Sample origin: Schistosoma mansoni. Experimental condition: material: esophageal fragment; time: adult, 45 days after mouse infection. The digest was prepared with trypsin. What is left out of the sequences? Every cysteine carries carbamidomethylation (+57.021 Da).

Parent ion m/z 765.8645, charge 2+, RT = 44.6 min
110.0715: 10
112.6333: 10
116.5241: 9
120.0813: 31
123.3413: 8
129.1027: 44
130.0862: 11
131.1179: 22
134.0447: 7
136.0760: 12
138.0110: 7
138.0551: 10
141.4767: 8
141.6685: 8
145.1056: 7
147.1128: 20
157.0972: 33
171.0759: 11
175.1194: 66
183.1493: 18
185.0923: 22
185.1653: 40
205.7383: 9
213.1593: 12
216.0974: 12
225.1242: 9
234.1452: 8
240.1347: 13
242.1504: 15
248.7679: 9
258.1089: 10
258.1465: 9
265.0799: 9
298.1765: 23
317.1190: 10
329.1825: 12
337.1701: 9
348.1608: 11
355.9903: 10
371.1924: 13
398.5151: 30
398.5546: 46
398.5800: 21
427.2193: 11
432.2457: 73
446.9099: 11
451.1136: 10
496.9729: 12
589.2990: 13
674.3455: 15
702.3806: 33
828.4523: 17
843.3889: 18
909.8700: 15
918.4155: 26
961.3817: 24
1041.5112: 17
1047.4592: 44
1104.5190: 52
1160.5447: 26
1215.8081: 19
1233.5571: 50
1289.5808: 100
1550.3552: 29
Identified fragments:
147.11,y1
589.30,y5
702.38,y6
1104.52,y10
1233.56,y11
185.09,b2
298.18,b3
427.22,b4
129.10,y1-H2O
130.09,y1-NH3
258.15,y2-H2O
157.10,a2
Top hit: SPIESAEDLANQEK (90%)
PTMs: none
Elemental formula: C63H103N17O27
Calculated mass: 1529.7209 Da
Explained intensity: 24%
Neutral mass: 1529.714 Da